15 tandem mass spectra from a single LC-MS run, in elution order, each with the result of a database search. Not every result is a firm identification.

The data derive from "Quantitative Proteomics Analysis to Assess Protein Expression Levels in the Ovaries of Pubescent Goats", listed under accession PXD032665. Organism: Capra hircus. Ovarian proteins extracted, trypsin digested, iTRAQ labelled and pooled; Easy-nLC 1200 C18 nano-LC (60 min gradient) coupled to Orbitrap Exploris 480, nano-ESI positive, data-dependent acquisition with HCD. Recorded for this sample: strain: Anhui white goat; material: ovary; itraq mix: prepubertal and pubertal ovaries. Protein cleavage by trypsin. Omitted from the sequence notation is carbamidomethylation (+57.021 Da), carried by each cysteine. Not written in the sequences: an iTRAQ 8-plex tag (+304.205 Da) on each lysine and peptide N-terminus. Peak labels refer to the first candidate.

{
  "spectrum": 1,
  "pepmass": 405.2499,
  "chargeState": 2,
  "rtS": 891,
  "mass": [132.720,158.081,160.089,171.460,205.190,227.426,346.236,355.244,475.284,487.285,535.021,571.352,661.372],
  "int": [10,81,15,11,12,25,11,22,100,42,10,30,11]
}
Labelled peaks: none made
Peptide candidates: none found

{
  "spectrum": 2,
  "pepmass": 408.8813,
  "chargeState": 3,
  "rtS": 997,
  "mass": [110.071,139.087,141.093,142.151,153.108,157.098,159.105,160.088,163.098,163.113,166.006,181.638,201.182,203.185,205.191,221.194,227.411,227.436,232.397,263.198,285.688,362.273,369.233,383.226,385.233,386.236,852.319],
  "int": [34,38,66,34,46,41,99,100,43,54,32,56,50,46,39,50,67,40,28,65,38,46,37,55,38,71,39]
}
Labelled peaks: none made
Peptide candidates: no reliable match

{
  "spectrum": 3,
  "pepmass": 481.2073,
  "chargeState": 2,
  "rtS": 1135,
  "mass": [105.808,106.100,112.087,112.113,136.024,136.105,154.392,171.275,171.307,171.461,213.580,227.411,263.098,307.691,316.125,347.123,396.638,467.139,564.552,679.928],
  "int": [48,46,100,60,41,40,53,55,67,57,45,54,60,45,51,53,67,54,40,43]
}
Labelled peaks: none made
Peptide candidates: no peptide assigned

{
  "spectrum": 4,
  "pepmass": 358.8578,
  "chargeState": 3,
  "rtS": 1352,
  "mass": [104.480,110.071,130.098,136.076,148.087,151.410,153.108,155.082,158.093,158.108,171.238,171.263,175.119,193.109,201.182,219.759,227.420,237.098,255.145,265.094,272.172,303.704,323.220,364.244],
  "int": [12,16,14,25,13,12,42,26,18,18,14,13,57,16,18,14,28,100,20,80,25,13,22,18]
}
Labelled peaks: none made
Peptide candidates: no reliable match

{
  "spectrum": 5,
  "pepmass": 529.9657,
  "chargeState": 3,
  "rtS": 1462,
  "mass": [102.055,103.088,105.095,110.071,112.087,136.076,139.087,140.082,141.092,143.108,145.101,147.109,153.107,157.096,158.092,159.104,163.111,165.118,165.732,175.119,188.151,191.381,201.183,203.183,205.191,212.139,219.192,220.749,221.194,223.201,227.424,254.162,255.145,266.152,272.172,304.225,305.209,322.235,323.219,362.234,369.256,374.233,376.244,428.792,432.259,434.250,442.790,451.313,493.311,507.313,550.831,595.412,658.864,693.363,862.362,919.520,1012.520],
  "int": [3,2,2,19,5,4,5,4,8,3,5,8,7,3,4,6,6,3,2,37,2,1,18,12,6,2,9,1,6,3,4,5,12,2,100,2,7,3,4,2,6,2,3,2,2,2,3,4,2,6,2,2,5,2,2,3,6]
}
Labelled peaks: 102.055 -> Imm-E; 112.087 -> Imm-R-NH3; 158.092 -> y1-NH3; 175.119 -> y1; 254.162 -> y2-H2O; 255.145 -> y2-NH3; 272.172 -> y2; 305.209 -> tag ion; 369.256 -> b1(2+); 442.790 -> b2(2+); 507.313 -> b3(2+); 550.831 -> b4(2+); 658.864 -> b6(2+)
Peptide candidates:
  KFESTDPR: 0.75

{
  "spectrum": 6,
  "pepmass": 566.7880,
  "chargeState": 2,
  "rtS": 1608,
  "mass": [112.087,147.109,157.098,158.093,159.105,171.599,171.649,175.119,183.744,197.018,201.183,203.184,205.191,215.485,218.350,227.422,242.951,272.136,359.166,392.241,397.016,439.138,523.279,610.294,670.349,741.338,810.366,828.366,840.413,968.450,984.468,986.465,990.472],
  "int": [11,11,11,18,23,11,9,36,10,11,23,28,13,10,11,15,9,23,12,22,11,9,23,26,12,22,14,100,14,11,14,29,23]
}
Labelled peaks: 112.087 -> Imm-R-NH3; 158.093 -> y1-NH3; 175.119 -> y1; 272.136 -> y2-NH3; 359.166 -> y3-NH3; 392.241 -> b1; 523.279 -> b2; 610.294 -> y5; 670.349 -> b3; 741.338 -> y6
Peptide candidates:
  SMFSSNR: 0.30

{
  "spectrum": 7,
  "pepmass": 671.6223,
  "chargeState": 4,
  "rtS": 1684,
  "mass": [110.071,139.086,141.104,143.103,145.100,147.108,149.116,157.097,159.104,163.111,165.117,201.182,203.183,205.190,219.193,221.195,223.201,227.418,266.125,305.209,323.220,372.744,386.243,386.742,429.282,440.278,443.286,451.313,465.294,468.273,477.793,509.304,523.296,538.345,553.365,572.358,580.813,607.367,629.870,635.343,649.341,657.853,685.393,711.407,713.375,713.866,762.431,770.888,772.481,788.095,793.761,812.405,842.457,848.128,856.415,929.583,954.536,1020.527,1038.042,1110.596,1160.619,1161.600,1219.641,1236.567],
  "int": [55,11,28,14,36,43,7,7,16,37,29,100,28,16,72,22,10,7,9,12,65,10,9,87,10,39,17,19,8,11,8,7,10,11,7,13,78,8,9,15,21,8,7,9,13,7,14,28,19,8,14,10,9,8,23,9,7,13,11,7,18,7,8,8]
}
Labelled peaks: none made
Peptide candidates: not identified

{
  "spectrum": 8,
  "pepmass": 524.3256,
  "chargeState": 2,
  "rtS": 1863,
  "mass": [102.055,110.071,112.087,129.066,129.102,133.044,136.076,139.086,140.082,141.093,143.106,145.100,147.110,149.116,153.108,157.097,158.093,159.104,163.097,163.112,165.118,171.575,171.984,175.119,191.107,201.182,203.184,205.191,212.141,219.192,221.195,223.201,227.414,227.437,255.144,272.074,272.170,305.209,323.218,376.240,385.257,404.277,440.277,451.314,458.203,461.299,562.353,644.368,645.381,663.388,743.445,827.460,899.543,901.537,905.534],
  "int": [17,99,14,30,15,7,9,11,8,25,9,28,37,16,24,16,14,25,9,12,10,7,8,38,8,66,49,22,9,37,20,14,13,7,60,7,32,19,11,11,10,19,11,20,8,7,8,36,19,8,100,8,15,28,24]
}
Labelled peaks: 112.087 -> Imm-R-NH3; 158.093 -> y1-NH3; 175.119 -> y1; 255.144 -> y2-NH3; 272.170 -> y2; 305.209 -> tag ion; 385.257 -> y3; 404.277 -> b1; 562.353 -> b3; 644.368 -> y6; 645.381 -> b4-H2O; 663.388 -> b4
Peptide candidates:
  VSATLPR: 0.60

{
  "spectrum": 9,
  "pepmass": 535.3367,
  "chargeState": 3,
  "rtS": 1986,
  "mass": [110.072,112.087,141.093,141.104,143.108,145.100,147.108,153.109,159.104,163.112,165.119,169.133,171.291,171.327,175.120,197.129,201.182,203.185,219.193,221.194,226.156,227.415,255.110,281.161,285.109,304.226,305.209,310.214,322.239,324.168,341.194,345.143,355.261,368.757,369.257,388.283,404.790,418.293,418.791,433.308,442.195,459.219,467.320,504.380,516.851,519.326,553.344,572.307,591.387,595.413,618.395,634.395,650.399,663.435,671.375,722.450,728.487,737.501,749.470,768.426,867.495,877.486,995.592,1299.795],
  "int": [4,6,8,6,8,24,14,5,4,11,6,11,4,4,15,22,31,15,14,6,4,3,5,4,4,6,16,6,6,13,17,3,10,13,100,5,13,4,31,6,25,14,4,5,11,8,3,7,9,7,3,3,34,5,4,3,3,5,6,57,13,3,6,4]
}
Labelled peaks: none made
Peptide candidates: no peptide assigned

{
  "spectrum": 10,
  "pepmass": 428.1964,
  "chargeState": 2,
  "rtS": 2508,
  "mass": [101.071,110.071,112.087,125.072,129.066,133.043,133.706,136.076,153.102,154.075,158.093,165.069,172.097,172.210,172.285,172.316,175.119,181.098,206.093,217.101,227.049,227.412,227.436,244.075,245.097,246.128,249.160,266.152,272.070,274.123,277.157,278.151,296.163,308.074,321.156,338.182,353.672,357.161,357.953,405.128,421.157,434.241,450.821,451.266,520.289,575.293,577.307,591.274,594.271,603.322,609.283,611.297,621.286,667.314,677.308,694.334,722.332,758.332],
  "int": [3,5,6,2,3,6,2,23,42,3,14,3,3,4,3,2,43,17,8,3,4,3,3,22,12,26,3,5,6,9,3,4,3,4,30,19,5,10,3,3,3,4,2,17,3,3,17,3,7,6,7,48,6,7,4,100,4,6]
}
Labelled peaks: none made
Peptide candidates: unidentified

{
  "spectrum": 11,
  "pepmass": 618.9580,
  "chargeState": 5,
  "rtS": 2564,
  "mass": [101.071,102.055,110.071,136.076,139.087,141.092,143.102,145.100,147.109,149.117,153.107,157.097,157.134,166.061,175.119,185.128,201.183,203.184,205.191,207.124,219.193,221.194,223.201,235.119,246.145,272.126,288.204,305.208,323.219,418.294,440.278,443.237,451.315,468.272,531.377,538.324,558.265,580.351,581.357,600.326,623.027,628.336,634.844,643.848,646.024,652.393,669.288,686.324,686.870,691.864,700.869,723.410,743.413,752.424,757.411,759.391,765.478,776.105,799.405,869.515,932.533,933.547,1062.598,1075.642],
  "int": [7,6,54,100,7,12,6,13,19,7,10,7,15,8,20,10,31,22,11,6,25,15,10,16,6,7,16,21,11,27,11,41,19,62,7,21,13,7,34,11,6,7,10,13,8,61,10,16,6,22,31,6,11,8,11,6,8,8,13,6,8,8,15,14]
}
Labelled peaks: 102.055 -> Imm-E; 136.076 -> Imm-Y; 175.119 -> y1; 288.204 -> y2; 440.278 -> a1; 468.272 -> b1; 538.324 -> y6(2+); 581.357 -> b2; 623.027 -> y10(3+); 652.393 -> b3; 723.410 -> y13(3+); 752.424 -> y14(3+); 765.478 -> b4; 776.105 -> y15(3+); 869.515 -> y9(2+); 1075.642 -> y6
Peptide candidates:
  YIAIASTTVETKEPEKEIR: 0.98
Chemical formula: C117[13C]21H232N33[15N]3O42
Precursor error: -6.6 ppm
Explained intensity: 36%
Bonds covered: 11 of 18

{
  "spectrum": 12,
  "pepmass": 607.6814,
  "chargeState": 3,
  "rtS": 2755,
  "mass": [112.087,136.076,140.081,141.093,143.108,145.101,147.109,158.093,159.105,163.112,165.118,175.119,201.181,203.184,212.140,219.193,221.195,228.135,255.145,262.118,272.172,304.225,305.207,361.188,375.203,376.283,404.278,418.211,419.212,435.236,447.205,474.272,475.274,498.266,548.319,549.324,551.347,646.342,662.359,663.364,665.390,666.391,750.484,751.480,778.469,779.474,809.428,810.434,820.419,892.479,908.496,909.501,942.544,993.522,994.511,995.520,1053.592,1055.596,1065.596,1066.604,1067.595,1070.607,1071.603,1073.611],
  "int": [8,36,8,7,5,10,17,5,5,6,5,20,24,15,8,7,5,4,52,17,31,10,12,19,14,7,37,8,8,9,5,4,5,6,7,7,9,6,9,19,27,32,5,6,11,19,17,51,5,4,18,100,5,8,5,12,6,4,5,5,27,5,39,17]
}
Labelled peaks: none made
Peptide candidates: no peptide assigned
A peptide near this m/z would explain some peaks: VFNLYPR [z=2] - 175.119 -> y1; 272.172 -> y2; 435.236 -> y3; 548.319 -> y4; 551.347 -> b2; 662.359 -> y5; 665.390 -> b3; 809.428 -> y6

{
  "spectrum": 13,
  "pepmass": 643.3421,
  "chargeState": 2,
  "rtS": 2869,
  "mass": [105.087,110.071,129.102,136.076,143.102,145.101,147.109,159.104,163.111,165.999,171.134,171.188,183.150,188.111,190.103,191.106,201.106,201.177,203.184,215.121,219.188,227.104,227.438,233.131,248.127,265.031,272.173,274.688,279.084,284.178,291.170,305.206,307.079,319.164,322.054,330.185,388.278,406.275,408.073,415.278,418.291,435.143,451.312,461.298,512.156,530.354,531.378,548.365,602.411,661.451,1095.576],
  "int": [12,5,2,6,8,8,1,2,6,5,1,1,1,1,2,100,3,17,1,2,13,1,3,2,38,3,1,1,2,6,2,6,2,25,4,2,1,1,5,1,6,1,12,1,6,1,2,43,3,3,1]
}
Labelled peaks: none made
Peptide candidates: unknown

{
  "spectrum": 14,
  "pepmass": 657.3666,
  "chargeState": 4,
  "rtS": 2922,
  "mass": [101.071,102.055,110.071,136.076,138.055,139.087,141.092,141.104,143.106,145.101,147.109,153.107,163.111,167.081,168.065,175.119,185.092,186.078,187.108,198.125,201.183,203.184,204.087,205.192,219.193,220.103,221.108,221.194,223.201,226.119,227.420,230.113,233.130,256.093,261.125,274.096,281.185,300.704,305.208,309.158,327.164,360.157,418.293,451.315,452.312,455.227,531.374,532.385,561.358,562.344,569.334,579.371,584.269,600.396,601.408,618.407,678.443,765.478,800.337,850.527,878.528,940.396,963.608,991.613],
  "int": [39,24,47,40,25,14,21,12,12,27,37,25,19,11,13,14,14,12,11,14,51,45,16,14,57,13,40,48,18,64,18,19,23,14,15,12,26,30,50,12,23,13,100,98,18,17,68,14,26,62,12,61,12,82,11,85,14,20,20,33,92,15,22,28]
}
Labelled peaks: 101.071 -> Imm-Q; 102.055 -> Imm-E; 136.076 -> Imm-Y; 305.208 -> tag ion; 327.164 -> internal-PQT; 418.293 -> b1; 451.315 -> y1; 531.374 -> b2; 561.358 -> y2-H2O; 562.344 -> y2-NH3; 579.371 -> y2; 600.396 -> b3-H2O; 618.407 -> b3; 678.443 -> y3; 765.478 -> y4; 850.527 -> a5; 878.528 -> b5; 963.608 -> a6; 991.613 -> b6
Peptide candidates:
  LLSPYIPQTQETDASVQK: 0.99
Chemical formula: C103[13C]14H192N28[15N]2O37
Precursor error: -3.9 ppm
Explained intensity: 49%
Bonds covered: 9 of 17

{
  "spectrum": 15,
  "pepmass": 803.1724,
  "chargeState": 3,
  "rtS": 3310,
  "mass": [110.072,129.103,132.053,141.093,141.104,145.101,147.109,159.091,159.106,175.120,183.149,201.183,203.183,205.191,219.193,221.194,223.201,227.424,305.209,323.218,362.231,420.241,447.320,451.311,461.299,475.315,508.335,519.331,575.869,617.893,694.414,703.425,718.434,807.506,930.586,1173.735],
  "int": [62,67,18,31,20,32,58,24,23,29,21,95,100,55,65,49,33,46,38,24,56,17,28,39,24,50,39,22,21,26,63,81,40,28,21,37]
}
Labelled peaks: 159.091 -> Imm-W; 305.209 -> tag ion; 362.231 -> b1; 447.320 -> a2; 451.311 -> y1; 475.315 -> b2; 508.335 -> y2; 617.893 -> b6(2+); 694.414 -> y3; 703.425 -> b4; 807.506 -> y4; 1173.735 -> y8
Peptide candidates:
  GLIDVKPLGVIWGK: 0.95
Chemical formula: C93[13C]21H191N26[15N]3O26
Precursor error: -7.3 ppm
Explained intensity: 34%
Bonds covered: 8 of 13